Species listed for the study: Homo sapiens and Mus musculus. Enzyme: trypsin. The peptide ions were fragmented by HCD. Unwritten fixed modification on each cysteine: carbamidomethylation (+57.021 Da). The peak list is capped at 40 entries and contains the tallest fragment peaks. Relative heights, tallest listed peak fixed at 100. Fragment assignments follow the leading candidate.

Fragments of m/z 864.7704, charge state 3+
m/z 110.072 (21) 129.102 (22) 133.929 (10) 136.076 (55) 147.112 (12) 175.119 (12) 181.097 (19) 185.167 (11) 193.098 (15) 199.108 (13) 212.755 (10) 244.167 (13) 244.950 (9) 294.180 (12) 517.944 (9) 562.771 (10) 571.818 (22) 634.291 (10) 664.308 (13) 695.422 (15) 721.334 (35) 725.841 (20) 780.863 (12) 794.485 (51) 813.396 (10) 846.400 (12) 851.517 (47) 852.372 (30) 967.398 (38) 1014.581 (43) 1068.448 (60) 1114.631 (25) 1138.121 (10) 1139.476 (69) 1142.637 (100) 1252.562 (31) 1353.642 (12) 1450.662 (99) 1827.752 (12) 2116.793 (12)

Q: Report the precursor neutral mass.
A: The value is 2591.289 Da, the product of (m/z − 1.00728) and 3.

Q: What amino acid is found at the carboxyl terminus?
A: R (arginine).

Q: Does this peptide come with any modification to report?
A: No, there is none to report.

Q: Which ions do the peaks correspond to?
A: y1+ 175.119, y5+ 664.308, y6+ 721.334, y7+ 852.372, y8+ 967.398, y9+ 1068.448, y10+ 1139.476, y11+ 1252.562, y13+ 1450.662, y13++ 725.841, b7+ 695.422, b8+ 794.485, b9+ 851.517, b10+ 1014.581, b11+ 1142.637, b11++ 571.818, y14-H2O++ 780.863, internal-PT-H2O 181.097, internal-PT 199.108, immonium Y 136.076

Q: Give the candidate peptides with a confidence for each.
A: LGRIPSAVGYQPTLATDMGTMQER (confidence 99%)

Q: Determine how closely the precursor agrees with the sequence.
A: Taking 864.7685 as the calculated m/z, the error equals +2.2 ppm.

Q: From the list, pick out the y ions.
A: y1, y5, y6, y7, y8, y9, y10, y11 and y13.